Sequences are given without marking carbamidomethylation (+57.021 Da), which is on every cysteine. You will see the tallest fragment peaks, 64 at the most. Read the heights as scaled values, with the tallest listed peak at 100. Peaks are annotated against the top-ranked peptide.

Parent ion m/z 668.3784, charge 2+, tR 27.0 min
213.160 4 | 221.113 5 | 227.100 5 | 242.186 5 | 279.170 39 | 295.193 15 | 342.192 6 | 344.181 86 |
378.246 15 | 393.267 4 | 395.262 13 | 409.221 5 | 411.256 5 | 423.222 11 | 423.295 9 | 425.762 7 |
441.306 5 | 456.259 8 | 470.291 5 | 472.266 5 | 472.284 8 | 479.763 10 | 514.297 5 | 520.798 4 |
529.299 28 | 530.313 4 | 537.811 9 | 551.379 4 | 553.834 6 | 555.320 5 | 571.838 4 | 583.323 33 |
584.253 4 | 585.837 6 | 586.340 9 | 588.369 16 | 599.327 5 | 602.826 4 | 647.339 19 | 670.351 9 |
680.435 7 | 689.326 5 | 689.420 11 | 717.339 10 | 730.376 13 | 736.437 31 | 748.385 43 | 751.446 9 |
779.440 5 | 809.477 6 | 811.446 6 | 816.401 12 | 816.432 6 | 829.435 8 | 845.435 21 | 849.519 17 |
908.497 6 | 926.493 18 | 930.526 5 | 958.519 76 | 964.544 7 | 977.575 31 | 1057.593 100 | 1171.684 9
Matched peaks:
279.170 → y2 +LF
588.369 → y5 +PLV
689.420 → y6 +T
242.186 → b2 +LK
647.339 → b5 +EEF
748.385 → b6 +T
845.435 → b7 +P
423.222 → b7^2
958.519 → b8 +L
479.763 → b8^2
1057.593 → b9 +V
529.299 → b9^2
585.837 → b10^2 +L
602.826 → y10-18^2
730.376 → b6-18
930.526 → a8
213.160 → internal-LV
411.256 → internal-TPLV
423.295 → internal-PLVL
Call: LKEEFTPLVLF
Confidence in the match: near certain
Modifications: none
Error: -4.7 ppm
Cleavages seen: 7 of 10
Measured neutral mass: 1334.742 Da
Peptide ends: one end was not made by the enzyme
Residues whose order the peaks leave open: L1-K2, E3-F5

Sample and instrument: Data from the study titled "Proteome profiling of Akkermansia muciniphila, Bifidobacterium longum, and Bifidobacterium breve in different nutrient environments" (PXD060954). The biological material was derived from Akkermansia muciniphila ATCC BAA-835. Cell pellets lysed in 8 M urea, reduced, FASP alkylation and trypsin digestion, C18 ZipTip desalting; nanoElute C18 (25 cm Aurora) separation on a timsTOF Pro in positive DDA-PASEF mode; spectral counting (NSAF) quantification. The digesting enzyme was trypsin. Analysis was carried out on timsTOF Pro.